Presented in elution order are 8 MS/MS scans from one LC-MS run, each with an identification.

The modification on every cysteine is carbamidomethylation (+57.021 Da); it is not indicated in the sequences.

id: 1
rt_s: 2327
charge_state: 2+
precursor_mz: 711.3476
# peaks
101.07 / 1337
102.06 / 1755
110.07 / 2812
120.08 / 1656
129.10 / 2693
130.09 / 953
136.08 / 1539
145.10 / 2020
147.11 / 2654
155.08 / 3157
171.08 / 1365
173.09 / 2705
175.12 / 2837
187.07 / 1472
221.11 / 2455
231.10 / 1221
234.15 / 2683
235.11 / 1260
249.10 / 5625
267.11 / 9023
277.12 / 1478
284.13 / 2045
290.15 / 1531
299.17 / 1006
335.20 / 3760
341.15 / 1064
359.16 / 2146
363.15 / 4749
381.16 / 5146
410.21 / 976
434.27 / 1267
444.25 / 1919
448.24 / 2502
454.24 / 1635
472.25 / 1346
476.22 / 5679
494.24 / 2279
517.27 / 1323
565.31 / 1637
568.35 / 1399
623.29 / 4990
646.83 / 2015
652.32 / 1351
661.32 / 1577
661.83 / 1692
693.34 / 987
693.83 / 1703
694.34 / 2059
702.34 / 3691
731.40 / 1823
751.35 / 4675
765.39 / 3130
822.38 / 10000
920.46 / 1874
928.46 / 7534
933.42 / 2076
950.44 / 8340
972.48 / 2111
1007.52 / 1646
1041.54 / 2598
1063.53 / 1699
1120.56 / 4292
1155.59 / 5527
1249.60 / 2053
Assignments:
mz,ion
102.06,a1
110.07,immonium H
129.10,y1-H2O
130.09,y1-NH3
136.08,immonium Y
147.11,y1
234.15,y2
235.11,int. YA
249.10,b2-H2O
267.11,b2
335.20,y3
363.15,b3-H2O
381.16,b3
434.27,y4
494.24,b4
565.31,y5
646.83,y11++
702.34,precursor-H2O++
765.39,y7
928.46,y8
1041.54,y9
1155.59,y10
Best candidate: EHNIYAEMVTSK
Match confidence: firm
Apparently also in the isolation window: ATEGLQAQFGEDR (2+, m/z 711.35): b2 173.09, y1 175.12, y2 290.15, b4 359.16, b5 472.25, y5 623.29, y6 751.35, y7 822.38, y8 950.44, y9 1063.53, y10 1120.56, y11 1249.60

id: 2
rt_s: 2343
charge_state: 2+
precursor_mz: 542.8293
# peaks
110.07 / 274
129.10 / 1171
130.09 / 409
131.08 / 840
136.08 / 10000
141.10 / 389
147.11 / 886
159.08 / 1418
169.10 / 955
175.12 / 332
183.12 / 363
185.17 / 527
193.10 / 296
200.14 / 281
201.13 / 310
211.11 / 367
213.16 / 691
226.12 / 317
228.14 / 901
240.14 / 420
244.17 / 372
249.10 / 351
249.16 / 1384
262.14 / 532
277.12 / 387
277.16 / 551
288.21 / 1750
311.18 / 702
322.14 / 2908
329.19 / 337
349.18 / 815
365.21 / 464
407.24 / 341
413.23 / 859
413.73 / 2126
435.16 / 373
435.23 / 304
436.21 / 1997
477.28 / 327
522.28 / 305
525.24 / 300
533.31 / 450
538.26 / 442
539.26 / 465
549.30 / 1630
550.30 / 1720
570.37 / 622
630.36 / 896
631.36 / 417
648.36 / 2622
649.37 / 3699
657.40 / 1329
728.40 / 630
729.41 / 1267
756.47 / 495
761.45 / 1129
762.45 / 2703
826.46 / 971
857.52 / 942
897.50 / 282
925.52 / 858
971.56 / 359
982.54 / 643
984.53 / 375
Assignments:
mz,ion
129.10,y1-H2O
130.09,y1-NH3
147.11,y1
200.14,a2
211.11,b2-NH3
228.14,b2
311.18,b3-H2O
329.19,b3
477.28,y9-H2O++
570.37,y5
657.40,y6
756.47,y7
857.52,y8
971.56,y9
Best candidate: INTVSPNVLK
Match confidence: good
Apparently also in the isolation window: TGYIVISSDK (2+, m/z 541.80): b2 159.08, y2 262.14, b3 322.14, y3 349.18, y4 436.21, y5 549.30, y6 648.36, y7 761.45

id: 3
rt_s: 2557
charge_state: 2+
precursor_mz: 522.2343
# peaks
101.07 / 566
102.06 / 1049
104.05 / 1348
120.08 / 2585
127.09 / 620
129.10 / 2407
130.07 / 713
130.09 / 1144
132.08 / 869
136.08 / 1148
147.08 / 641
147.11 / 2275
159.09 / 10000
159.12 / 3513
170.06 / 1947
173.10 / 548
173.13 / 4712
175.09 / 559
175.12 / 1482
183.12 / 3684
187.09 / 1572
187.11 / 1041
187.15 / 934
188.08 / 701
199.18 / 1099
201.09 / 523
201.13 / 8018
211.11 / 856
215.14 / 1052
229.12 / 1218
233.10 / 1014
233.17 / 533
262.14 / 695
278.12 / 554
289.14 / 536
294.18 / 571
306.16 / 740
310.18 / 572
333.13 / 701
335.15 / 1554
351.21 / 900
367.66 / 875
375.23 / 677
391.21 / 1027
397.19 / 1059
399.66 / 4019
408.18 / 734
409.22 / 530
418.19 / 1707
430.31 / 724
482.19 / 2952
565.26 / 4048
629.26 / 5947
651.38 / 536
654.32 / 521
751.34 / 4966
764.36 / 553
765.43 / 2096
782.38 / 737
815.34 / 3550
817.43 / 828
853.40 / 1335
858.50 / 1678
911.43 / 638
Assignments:
mz,ion
102.06,a1
104.05,immonium M
120.08,immonium F
159.09,immonium W
175.12,y1
201.13,a2
211.11,b2-H2O
229.12,b2
335.15,y2
397.19,b3-H2O
399.66,y5-NH3++
408.18,y5++
418.19,y3-CH4SO
482.19,y3
565.26,y4-CH4SO
629.26,y4
751.34,y5-CH4SO
815.34,y5
Best candidate: EVWFM(+15.99)CR
Match confidence: firm

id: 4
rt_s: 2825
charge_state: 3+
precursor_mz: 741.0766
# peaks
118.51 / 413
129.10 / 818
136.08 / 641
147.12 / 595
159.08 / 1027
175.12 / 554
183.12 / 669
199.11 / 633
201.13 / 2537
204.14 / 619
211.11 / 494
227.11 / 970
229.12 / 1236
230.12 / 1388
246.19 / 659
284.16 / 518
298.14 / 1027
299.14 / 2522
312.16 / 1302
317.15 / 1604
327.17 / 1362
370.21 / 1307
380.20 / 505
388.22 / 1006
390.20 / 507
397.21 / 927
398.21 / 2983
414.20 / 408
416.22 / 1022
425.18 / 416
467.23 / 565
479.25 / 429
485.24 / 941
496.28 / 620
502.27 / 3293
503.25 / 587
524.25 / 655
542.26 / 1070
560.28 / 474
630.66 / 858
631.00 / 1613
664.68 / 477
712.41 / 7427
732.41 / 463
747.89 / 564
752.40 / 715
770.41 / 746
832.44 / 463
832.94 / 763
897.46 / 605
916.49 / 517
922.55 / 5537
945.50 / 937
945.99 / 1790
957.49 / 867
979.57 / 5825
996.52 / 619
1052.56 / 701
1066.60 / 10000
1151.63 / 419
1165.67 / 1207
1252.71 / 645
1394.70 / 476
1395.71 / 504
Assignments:
mz,ion
129.10,y1-H2O
147.12,y1
204.14,y2
370.21,y7++
390.20,y4
479.25,b8++
752.40,y14-H2O++
957.49,b8
1052.56,y10
1151.63,y11
Best candidate: MRPTTIEQIVGQQHLVGEGK
Match confidence: good
Apparently also in the isolation window: TGASVSGPIPLPTER (2+, m/z 741.41): b2 159.08, y1 175.12, b3 230.12, b4 317.15, b5 416.22, y4 502.27, b6 503.25, b7 560.28, y6 712.41, b9 770.41, y8 922.55, y9 979.57, y10 1066.60, y11 1165.67, y12 1252.71

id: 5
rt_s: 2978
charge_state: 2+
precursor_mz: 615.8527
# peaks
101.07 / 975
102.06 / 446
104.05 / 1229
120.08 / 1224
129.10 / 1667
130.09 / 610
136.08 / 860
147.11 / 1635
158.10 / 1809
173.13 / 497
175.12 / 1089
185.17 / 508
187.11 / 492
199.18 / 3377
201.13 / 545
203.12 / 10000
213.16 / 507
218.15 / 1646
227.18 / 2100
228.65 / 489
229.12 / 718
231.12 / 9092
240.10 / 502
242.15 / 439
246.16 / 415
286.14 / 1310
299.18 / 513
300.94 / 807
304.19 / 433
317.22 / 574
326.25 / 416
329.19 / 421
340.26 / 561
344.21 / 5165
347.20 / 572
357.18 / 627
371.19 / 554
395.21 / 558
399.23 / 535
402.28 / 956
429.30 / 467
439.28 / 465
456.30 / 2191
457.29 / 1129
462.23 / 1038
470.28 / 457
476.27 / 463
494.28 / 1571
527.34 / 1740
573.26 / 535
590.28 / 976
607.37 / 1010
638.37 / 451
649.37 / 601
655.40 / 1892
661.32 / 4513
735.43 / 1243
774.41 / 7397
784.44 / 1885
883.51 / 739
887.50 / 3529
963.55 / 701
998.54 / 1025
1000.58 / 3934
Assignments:
mz,ion
101.07,immonium Q
102.06,immonium E
104.05,immonium M
129.10,y1-H2O
130.09,y1-NH3
147.11,y1
185.17,int. VL-CO
199.18,int. LI-CO
201.13,y2-NH3
203.12,a2
213.16,int. VL
218.15,y2
227.18,int. LI
231.12,b2
326.25,int. VLI
329.19,y3-H2O
340.26,int. LIL
344.21,b3
347.20,y3
439.28,b4-H2O
457.29,b4
462.23,y4
573.26,y5-NH3
590.28,y5
661.32,y6
774.41,y7
887.50,y8
1000.58,y9
Best candidate: MVLILAQDEAK
Match confidence: firm
Apparently also in the isolation window: GHTVVLQIDVEQAPLAR (3+, m/z 616.02): y1 175.12, y2 246.16, b4 395.21, y4 456.30, b5 494.28, y5 527.34, b6 607.37, y6 655.40, b7 735.43, y7 784.44, y8 883.51, y9 998.54

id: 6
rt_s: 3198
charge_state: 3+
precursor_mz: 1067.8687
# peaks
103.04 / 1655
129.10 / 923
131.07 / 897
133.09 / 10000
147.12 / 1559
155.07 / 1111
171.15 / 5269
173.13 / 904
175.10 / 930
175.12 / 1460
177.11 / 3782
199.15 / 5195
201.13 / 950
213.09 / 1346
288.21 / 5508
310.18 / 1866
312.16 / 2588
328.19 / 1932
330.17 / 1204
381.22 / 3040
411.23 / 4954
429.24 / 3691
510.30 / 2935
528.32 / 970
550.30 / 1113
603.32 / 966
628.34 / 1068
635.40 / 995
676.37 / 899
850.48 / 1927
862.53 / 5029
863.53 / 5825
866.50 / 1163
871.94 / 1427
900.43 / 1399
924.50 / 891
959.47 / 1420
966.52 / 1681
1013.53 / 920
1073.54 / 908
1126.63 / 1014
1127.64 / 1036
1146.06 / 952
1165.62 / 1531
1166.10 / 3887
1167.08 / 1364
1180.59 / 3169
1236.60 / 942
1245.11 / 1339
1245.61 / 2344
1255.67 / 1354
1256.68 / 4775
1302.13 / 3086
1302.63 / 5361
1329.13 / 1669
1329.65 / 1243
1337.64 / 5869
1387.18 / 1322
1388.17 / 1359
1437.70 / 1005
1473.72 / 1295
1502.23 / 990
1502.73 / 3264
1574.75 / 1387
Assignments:
mz,ion
171.15,a2
175.12,y1
199.15,b2
288.21,y2
310.18,b3-H2O
312.16,int. VET-H2O
328.19,b3
330.17,int. VET
411.23,b4-H2O
429.24,b4
510.30,b5-H2O
528.32,b5
676.37,y6
959.47,y16++
1180.59,y20++
1236.60,y21-NH3++
1245.11,y21++
1245.61,y21++ isotope
1302.13,y22++
1302.63,y22++ isotope
1329.13,y23-NH3++
1337.64,y23++
1387.18,y24++
1437.70,y25++
1502.23,y26++
1502.73,y26++ isotope
1574.75,y13
Best candidate: VVETVANETNQVMLVDHNEFQQSVSDIR
Match confidence: good

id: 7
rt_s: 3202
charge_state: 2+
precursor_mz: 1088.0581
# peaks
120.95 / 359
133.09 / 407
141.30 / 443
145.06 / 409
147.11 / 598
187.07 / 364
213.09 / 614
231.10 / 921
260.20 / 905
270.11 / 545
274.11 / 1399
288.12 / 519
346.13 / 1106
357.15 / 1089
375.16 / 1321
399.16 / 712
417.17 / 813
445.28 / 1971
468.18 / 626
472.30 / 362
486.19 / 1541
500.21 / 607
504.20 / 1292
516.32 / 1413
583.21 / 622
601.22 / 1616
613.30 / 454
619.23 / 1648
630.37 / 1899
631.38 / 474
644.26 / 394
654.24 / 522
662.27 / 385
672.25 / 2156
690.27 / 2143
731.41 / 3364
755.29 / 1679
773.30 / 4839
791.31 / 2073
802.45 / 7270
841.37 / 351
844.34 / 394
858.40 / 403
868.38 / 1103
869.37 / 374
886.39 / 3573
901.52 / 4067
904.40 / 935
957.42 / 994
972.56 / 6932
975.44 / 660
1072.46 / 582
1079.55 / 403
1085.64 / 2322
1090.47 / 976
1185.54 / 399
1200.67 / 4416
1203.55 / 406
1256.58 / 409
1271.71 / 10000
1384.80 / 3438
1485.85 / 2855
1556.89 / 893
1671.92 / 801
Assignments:
mz,ion
145.06,b2
147.11,y1
187.07,int. GE
213.09,int. ET-H2O
231.10,int. ET
260.20,y2
270.11,int. GET-H2O
274.11,b3
288.12,int. GET
346.13,int. TED
357.15,b4-H2O
375.16,b4
417.17,int. GETE
445.28,y4
486.19,b5-H2O
504.20,b5
516.32,y5
601.22,b6-H2O
619.23,b6
630.37,y6
662.27,a7
672.25,b7-H2O
690.27,b7
731.41,y7
773.30,b8-H2O
791.31,b8
802.45,y8
886.39,b9-H2O
901.52,y9
904.40,b9
957.42,b10-H2O
972.56,y10
975.44,b10
1072.46,b11-H2O
1079.55,precursor-NH3++
1085.64,y11
1090.47,b11
1185.54,b12-H2O
1200.67,y12
1203.55,b12
1256.58,b13-H2O
1271.71,y13
1384.80,y14
1485.85,y15
1556.89,y16
1671.92,y17
Best candidate: SGETEDATIADIAVATNAGQIK
Match confidence: firm

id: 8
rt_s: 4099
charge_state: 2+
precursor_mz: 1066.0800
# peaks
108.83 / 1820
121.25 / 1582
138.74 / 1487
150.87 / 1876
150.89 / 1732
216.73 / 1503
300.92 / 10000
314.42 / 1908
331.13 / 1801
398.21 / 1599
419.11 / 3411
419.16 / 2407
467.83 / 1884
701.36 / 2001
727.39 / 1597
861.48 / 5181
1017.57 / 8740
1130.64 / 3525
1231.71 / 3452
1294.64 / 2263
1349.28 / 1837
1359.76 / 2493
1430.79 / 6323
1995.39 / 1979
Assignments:
mz,ion
331.13,b4
701.36,b8
861.48,y8
1017.57,y10
1130.64,y11
1231.71,y12
1359.76,y13
1430.79,y14
Best candidate: AGDSLSGIAQTIGVSINELASK
Match confidence: good

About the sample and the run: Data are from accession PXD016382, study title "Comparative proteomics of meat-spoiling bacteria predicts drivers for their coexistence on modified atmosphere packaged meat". Sample details: material: bacterial cells; medium: meat simulation medium; time: exponential growth phase. Digested with trypsin. Acquired on Q Exactive HF-X with HCD.